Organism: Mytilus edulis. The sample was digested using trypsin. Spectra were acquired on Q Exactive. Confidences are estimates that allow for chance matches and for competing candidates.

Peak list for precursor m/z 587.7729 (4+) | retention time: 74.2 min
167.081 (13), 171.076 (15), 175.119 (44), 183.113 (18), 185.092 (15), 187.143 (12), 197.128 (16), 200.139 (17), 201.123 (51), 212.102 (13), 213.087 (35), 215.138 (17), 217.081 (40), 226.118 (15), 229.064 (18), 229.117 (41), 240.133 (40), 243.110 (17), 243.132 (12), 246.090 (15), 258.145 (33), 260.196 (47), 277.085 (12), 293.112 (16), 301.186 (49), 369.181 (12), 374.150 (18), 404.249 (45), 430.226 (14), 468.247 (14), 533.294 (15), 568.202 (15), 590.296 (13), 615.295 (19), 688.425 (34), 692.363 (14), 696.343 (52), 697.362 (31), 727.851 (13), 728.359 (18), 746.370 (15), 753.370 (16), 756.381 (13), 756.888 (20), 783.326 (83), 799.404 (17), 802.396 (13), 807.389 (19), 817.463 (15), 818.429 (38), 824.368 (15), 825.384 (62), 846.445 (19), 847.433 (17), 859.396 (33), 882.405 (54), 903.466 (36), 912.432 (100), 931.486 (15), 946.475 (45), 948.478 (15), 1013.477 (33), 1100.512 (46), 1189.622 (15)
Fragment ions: 229.064 (b2-NH3) | 246.090 (b2) | 258.145 (y2-H2O) | 374.150 (b3) | 404.249 (y3) | 533.294 (y4) | 807.389 (y6-H2O) | 859.396 (b7) | 912.432 (y7) | 1013.477 (y8) | 1100.512 (y9)
Match: MNQIKDEIEM[Oxidation]STSEYEKEK
Confidence: near certain, 99%
Could also be: none close
PTMs: oxidation on M10; Monoisotopic mass: 2347.0559 Da; Precursor mass error: +2.8 ppm; Intensity explained: 22%; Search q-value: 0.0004; Protein match: Heat shock protein 60 (MEDL_10529, A0A8S3QF81); Residues: 394-412; Protein's organism: Mytilus edulis